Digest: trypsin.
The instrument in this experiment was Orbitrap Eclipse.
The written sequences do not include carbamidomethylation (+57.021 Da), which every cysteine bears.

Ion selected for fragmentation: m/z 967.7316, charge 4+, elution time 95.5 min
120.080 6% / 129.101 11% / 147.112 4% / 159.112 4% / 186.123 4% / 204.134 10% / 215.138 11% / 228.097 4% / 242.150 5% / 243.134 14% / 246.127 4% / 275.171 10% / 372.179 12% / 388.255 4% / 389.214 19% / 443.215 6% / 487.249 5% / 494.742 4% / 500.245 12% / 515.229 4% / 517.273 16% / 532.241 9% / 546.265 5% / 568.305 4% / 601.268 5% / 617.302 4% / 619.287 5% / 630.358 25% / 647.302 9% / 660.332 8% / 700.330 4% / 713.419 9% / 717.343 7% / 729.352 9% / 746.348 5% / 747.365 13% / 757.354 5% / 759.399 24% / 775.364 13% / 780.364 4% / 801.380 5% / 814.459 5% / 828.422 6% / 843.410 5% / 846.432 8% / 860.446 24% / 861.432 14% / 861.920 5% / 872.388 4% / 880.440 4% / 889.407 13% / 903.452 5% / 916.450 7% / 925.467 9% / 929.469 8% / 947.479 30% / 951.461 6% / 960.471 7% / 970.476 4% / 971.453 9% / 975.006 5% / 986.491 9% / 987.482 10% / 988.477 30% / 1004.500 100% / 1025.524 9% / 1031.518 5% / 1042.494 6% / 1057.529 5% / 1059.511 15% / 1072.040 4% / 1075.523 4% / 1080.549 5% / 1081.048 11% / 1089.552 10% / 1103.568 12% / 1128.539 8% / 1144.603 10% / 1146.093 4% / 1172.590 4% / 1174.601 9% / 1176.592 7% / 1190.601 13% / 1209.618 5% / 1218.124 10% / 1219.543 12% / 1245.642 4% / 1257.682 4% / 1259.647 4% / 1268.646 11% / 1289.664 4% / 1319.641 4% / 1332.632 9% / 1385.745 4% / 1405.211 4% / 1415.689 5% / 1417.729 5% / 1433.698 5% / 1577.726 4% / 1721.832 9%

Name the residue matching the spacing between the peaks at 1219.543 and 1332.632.
The step is 113.089; leucine or isoleucine (L/I) has residue mass 113.084 and matches it.

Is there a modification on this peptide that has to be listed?
No.

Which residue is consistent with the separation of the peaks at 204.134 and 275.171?
The gap equals 71.037 and corresponds to alanine (A), which has a residue mass of 71.037.

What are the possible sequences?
{"LEEAGFQNVACITSGLQTVKPGTFESVGSTELQNAGK": 0.99}

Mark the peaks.
120.08  Imm-F
129.10  y1-H2O
147.11  y1
186.12  y2-H2O
204.13  y2
215.14  a2
242.15  internal LQ
243.13  b2
275.17  y3
372.18  b3
389.21  y4
443.22  b4
500.25  y5-NH3
517.27  y5
532.24  internal PGTFE
630.36  y6
647.30  b6
660.33  y13^2
747.37  a7
757.35  b7-H2O
759.40  y7
775.36  b7
843.41  y8-NH3
860.45  y8
861.43  y17^2
872.39  b8-NH3
889.41  b8
925.47  y18^2
929.47  y9-H2O
947.48  y9
970.48  b9-H2O
971.45  b9-NH3
975.01  y19^2
986.49  y10-H2O
987.48  y10-NH3
988.48  b9
1004.50  y10
1025.52  y20^2
1031.52  a10
1042.49  b10-NH3
1059.51  b10
1080.55  y21-H2O^2
1081.05  y21-NH3^2
1089.55  y21^2
1103.57  y11
1146.09  y22^2
1172.59  y12-H2O
1174.60  y23^2
1190.60  y12
1209.62  y24-NH3^2
1218.12  y24^2
1219.54  b11
1259.65  y25-H2O^2
1268.65  y25^2
1319.64  y13
1332.63  b12
1405.21  y27^2
1577.73  b15
1721.83  y17

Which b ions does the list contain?
b2, b3, b4, b6, b7, b8, b9, b10, b11, b12 and b15.